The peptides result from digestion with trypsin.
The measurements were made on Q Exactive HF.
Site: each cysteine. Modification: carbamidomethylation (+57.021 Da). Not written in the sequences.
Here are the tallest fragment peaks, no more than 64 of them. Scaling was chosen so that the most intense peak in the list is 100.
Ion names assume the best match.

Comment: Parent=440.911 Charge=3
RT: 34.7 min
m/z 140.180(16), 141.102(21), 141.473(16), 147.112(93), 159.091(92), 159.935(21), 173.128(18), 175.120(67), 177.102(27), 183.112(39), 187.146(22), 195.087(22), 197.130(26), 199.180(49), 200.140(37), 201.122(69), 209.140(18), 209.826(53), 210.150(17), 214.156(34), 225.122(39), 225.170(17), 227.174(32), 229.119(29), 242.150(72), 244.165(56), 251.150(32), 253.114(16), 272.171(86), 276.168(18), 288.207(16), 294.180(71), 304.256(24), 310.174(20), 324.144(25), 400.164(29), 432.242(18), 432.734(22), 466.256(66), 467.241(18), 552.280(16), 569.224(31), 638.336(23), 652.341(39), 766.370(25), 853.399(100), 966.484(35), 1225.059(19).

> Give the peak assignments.
159.09 imm W; 175.12 y1; 214.16 a2; 225.12 b2-NH3; 242.15 b2; 272.17 y2; 466.26 y4; 652.34 y5; 766.37 y6; 853.40 y7; 966.48 y8

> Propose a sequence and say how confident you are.
1. IQILSNWGHPR - 0.99